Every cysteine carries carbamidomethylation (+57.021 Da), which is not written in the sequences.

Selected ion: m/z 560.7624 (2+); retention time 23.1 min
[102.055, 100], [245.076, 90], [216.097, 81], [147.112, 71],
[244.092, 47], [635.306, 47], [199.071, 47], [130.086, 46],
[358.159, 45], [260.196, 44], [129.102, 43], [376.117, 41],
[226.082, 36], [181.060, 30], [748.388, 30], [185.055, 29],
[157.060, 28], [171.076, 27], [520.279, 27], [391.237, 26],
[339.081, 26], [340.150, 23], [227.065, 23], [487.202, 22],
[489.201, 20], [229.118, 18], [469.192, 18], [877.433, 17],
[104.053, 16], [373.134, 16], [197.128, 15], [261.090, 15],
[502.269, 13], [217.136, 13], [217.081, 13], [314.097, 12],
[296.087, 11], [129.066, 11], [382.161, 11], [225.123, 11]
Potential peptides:
#1 NEEIDEMIK - confident, 99%
Formula: C46H77N11O19S
Calculated monoisotopic mass: 1119.5118 Da
Error: -1.4 ppm
Intensity explained: 78%
Backbone bonds with an ion: 7 of 8
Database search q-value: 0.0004
Precursor neutral mass: 1119.510 Da
Order taken from the database: N1-E2
Marked peaks: y1 147.112; y2 260.196; y3 391.237; y4 520.279; y5 635.306; y6 748.388; y7 877.433; b2 244.092; b3 373.134; y1-H2O 129.102; y1-NH3 130.086; y4-H2O 502.269; b2-H2O 226.082; b2-NH3 227.065; b4-NH3 469.192; a2 216.097; int(DE-CO) 217.081; int(ID) 229.118; int(DE) 245.076; int(EM) 261.090; int(EID-H2O) 340.150; int(EID) 358.159; int(DEM) 376.117; int(EEID) 487.202; int(IDEM) 489.201; Imm-E 102.055; Imm-M 104.053

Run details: Derived from Homo sapiens. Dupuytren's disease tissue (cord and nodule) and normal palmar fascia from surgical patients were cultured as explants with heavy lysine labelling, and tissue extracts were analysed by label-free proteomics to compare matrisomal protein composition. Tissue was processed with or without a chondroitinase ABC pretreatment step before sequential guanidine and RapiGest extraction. Sample conditions: material: normal palmar fascia explant tissue; clinical group: normal (carpal tunnel surgery control). Proteins were subjected to digestion with trypsin. Source instrument: Q Exactive.